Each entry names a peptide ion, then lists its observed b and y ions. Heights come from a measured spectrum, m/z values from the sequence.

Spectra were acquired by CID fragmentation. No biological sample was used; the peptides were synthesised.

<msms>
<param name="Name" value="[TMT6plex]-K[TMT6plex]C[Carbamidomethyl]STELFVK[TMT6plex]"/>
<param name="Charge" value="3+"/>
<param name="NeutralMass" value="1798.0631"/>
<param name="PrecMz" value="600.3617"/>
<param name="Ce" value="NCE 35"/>
<mz_values>294.218 374.233 376.276 417.749 468.273 475.344 532.794 587.428 589.336 622.413 662.870 712.405 735.497 864.539 965.587 1052.619 1064.581 1177.665 1212.650 1324.734</mz_values>
<intensity_values>3 4 33 8 11 31 100 4 61 39 56 28 24 8 4 3 3 1 3 1</intensity_values>
<assignment>"b1^2+" "b2^2+" "y1" "b3^2+" "b4^2+" "y2" "b5^2+" "b1" "b6^2+" "y3" "b7^2+" "b8^2+" "y4" "y5" "y6" "y7" "b5" "b6" "y8" "b7"</assignment>
</msms>

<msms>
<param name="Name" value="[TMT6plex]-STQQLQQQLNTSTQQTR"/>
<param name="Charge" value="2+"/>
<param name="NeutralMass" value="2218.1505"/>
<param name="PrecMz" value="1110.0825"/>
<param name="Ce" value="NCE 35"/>
<mz_values>317.202 404.225 418.250 532.284 546.308 633.331 674.367 720.363 787.451 821.411 901.461 915.510 935.454 951.985 1043.568 1048.538 1171.627 1176.597 1284.711 1304.655 1398.754 1432.714 1499.802 1545.798 1586.834 1673.857 1687.881 1801.915 1815.940 1902.963 1943.998</mz_values>
<intensity_values>5 7 13 12 33 19 78 48 77 51 5 91 100 2 70 91 78 75 74 94 55 93 31 66 13 32 8 16 12 17 8</intensity_values>
<assignment>"b1" "y3" "b2" "y4" "b3" "y5" "b4" "y6" "b5" "y7" "y15^2+" "b6" "y8" "y16^2+" "b7" "y9" "b8" "y10" "b9" "y11" "b10" "y12" "b11" "y13" "b12" "y14" "b13" "y15" "b14" "y16" "b15"</assignment>
</msms>

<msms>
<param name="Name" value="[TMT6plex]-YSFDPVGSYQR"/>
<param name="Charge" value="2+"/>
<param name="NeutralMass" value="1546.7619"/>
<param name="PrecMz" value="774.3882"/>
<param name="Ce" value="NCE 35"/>
<mz_values>393.234 480.266 610.294 627.334 742.361 806.416 921.442 938.482 995.504 1068.511 1082.536 1155.543 1373.657</mz_values>
<intensity_values>4 2 2 2 97 100 1 3 1 2 2 4 2</intensity_values>
<assignment>"b1" "b2" "y5" "b3" "b4" "y7" "y8" "b6" "b7" "y9" "b8" "y10" "b10"</assignment>
</msms>

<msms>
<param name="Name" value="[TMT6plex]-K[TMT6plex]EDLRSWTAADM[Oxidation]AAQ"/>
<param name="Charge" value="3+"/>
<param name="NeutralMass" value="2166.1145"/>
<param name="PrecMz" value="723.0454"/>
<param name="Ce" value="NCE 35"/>
<mz_values>218.114 358.739 416.252 436.186 551.213 687.401 737.925 773.443 808.962 831.498 866.475 939.993 944.582 975.511 980.414 1011.030 1336.631</mz_values>
<intensity_values>2 2 23 2 2 4 3 8 14 7 27 20 2 45 3 100 4</intensity_values>
<assignment>"y2" "b2^2+" "b3^2+" "y4" "y5" "b7^2+" "b8^2+" "b9^2+" "b10^2+" "b3" "b11^2+" "b12^2+" "b4" "b13^2+" "y9" "b14^2+" "y12"</assignment>
</msms>

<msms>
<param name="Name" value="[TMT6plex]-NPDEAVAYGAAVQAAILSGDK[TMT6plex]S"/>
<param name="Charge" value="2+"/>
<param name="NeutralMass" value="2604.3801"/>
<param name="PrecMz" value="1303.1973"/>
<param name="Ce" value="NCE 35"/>
<mz_values>441.266 463.308 556.293 578.335 635.356 685.335 722.388 730.420 756.373 835.472 855.441 925.515 926.478 948.556 1019.593 1089.541 1090.631 1131.594 1146.563 1217.600 1218.689 1250.676 1288.637 1317.758 1387.706 1388.795 1459.832 1515.764 1516.853 1586.801 1657.838 1679.917 1750.954 1770.922 1850.022 1884.006 1921.059 1971.038</mz_values>
<intensity_values>3 50 61 4 19 42 36 3 62 53 84 5 90 33 39 71 65 4 33 50 66 39 16 24 46 66 20 27 100 19 22 47 59 23 14 14 13 4</intensity_values>
<assignment>"b2" "y2" "b3" "y3" "y4" "b4" "y5" "y13^2+" "b5" "y6" "b6" "y17^2+" "b7" "y7" "y8" "b8" "y9" "y21^2+" "b9" "b10" "y10" "b21^2+" "b11" "y11" "b12" "y12" "y13" "b13" "y14" "b14" "b15" "y15" "y16" "b16" "y17" "b17" "y18" "b18"</assignment>
</msms>

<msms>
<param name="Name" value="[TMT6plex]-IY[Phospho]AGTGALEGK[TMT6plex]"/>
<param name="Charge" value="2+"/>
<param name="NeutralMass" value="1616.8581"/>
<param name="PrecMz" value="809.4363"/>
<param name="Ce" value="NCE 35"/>
<mz_values>343.254 376.276 433.297 562.340 586.284 657.321 675.424 714.343 746.461 803.482 872.412 904.530 943.449 961.552 1032.589 1056.533 1185.575 1242.597 1275.618</mz_values>
<intensity_values>29 16 100 43 27 31 42 17 46 19 9 17 41 46 36 36 77 12 31</intensity_values>
<assignment>"b1" "y1" "y2" "y3" "b2" "b3" "y4" "b4" "y5" "y6" "b6" "y7" "b7" "y8" "y9" "b8" "b9" "b10" "y10"</assignment>
</msms>

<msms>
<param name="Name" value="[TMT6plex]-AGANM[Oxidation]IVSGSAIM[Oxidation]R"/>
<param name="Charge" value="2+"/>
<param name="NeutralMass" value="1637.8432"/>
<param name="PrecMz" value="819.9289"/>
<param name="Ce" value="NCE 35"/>
<mz_values>301.207 322.154 358.229 429.266 435.238 475.260 506.276 543.309 548.778 593.308 641.318 650.329 669.829 690.344 737.361 803.428 836.429 902.497 949.514 989.529 1046.550 1096.549 1133.582 1204.619 1210.592 1281.629 1317.703 1338.650 1464.739</mz_values>
<intensity_values>28 6 14 33 8 6 8 36 8 22 8 25 28 39 89 61 42 100 36 28 14 14 22 19 36 14 33 28 22</intensity_values>
<assignment>"b1" "y2" "b2" "b3" "y3" "y9^2+" "y4" "b4" "y10^2+" "y5" "y12^2+" "y6" "y13^2+" "b5" "y7" "b6" "y8" "b7" "y9" "b8" "b9" "y10" "b10" "b11" "y11" "y12" "b12" "y13" "b13"</assignment>
</msms>

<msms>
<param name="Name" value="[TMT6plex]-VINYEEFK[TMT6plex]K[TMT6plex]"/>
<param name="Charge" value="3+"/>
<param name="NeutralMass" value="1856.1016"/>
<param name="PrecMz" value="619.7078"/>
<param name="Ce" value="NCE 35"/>
<mz_values>188.642 329.239 367.270 376.276 440.805 442.323 505.326 556.366 569.847 651.379 708.400 719.429 733.534 741.424 764.942 848.472 880.602 977.514 1009.645 1124.583 1138.687 1301.751 1415.793 1528.878</mz_values>
<intensity_values>3 38 6 25 84 20 74 19 19 28 60 11 10 40 100 30 5 23 6 3 3 1 1 1</intensity_values>
<assignment>"y1^2+" "b1" "y2^2+" "y1" "y3^2+" "b2" "y4^2+" "b3" "y5^2+" "y6^2+" "y7^2+" "b4" "y2" "b8^2+" "y8^2+" "b5" "y3" "b6" "y4" "b7" "y5" "y6" "y7" "y8"</assignment>
</msms>

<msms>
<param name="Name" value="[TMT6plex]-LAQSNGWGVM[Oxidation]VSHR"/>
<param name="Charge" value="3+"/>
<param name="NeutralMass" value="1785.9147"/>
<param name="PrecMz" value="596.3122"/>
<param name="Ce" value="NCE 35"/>
<mz_values>175.119 312.178 323.160 343.254 372.695 399.210 401.205 414.291 494.245 498.278 522.756 542.350 579.777 623.293 629.382 645.314 687.323 722.841 743.425 744.382 800.446 801.404 806.909 986.526 987.483 1043.547 1044.504 1142.616</mz_values>
<intensity_values>5 7 3 10 5 20 14 10 17 19 25 34 100 3 8 34 10 15 20 19 29 54 17 12 5 10 7 3</intensity_values>
<assignment>"y1" "y2" "y5^2+" "b1" "y6^2+" "y3" "y7^2+" "b2" "y8^2+" "y4" "y9^2+" "b3" "y10^2+" "y11^2+" "b4" "y5" "y12^2+" "y13^2+" "b5" "y6" "b6" "y7" "b13^2+" "b7" "y8" "b8" "y9" "b9"</assignment>
</msms>